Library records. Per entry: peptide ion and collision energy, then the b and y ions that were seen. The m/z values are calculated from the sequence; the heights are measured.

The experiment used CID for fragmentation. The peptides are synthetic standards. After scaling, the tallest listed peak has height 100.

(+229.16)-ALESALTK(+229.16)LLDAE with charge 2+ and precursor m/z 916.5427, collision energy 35
807.498|100 b11²⁺; 843.016|33 b12²⁺
749.984|30 b10²⁺; 693.442|23 b9²⁺
636.900|16 b8²⁺; 701.403|13 b5
814.487|12 b6; 766.443|7 y12²⁺
1018.598|5 y7; 301.207|3 b1
459.279|3 y6²⁺; 560.293|3 y5
601.863|3 y9²⁺; 630.366|3 b4
645.379|3 y10²⁺; 1131.682|3 y8
1202.719|3 y9; 1272.793|3 b8
1385.877|3 b9; 1531.878|3 y12
414.291|2 b2; 543.334|2 b3
447.209|1 y4; 1418.794|1 y11
1613.988|1 b11

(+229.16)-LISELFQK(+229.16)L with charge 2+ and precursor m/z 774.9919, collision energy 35
709.445|100 b8²⁺; 456.338|20 b2
343.254|19 b1; 1093.646|17 y7
1206.729|13 y8; 672.413|10 b4
603.868|9 y8²⁺; 877.571|7 y5
489.360|6 y2; 617.418|6 y3
764.487|6 y4; 503.810|5 y6²⁺
785.497|4 b5; 932.565|4 b6
1060.624|4 b7; 543.370|3 b3
1006.613|3 y6; 547.326|2 y7²⁺

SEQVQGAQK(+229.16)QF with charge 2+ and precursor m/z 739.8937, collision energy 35
657.354|100 b10²⁺; 907.520|67 y6
593.325|50 b9²⁺; 651.403|35 y3
1035.578|35 y7; 631.856|32 y9²⁺
779.461|32 y4; 700.326|26 b7
444.209|25 b4; 1185.642|22 b9
345.140|19 b3; 572.267|18 b5
850.498|14 y5; 567.827|12 y8²⁺
696.378|12 y10²⁺; 828.385|11 b8
1134.647|10 y8; 294.145|8 y2
518.293|8 y7²⁺; 629.289|8 b6
217.082|1 b2

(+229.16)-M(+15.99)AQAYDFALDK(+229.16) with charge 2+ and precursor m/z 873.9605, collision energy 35
376.276|100 y1; 822.492|90 y5
1371.645|71 b10; 925.429|53 b6
1370.715|22 y10; 1100.583|21 y7
1171.620|21 y8; 377.206|20 b1
937.519|19 y6; 491.303|18 y2
675.424|14 y4; 604.387|13 y3
647.338|12 b4; 1299.678|12 y9
810.402|11 b5; 576.301|10 b3
1256.618|10 b9; 1143.534|9 b8
1072.497|6 b7; 448.243|5 b2

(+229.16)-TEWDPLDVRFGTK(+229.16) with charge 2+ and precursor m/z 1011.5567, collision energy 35
936.583|100 y6; 761.367|98 b4
1261.747|91 y9; 1086.531|59 b7
631.377|38 y9²⁺; 971.504|17 b6
376.276|10 y1; 468.795|9 y6²⁺
823.922|9 b12²⁺; 846.451|7 y12²⁺
646.340|6 b3; 460.260|5 b2
688.890|5 y10²⁺; 781.930|5 y11²⁺
858.419|4 b5; 1646.838|4 b12
671.354|3 b9²⁺; 681.413|3 y4
837.514|3 y5; 1051.610|3 y7
1376.774|3 y10; 1562.853|3 y11
331.218|2 b1; 744.888|2 b10²⁺
773.399|2 b11²⁺; 1164.694|2 y8
1545.790|2 b11; 526.309|1 y7²⁺
534.345|1 y3

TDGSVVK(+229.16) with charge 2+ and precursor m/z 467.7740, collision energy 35
475.344|100 y2; 376.276|59 y1
460.204|31 b5; 559.272|18 b6
574.413|18 y3; 361.135|8 b4
718.466|8 y5; 359.737|6 y5²⁺
217.082|5 b2; 274.103|3 b3
661.445|3 y4; 417.250|1 y6²⁺

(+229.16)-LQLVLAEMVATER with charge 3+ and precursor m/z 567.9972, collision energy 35
476.246|100 y4; 405.209|88 y3
559.797|53 y10²⁺; 304.162|35 y2
575.315|29 y5; 683.465|27 b4
706.355|24 y6; 510.263|18 y9²⁺
835.398|18 y7; 996.629|18 b7
353.681|12 y6²⁺; 796.549|10 b5
288.161|8 y5²⁺; 453.721|8 y8²⁺
906.435|8 y8; 175.119|6 y1
584.397|6 b3; 616.339|6 y11²⁺
867.586|6 b6; 343.254|4 b1
418.203|4 y7²⁺; 471.313|4 b2
1019.519|4 y9; 1127.670|2 b8

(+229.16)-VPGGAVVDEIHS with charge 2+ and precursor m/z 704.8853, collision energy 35
652.364|100 b11²⁺; 1166.662|69 b10
1080.532|34 y11; 1053.578|25 b9
329.239|22 b1; 924.535|21 b8
809.508|12 b7; 611.371|10 b5
710.440|10 b6; 243.109|9 y2
356.193|9 y3; 600.262|7 y5
485.235|6 y4; 540.334|3 b4
926.458|2 y9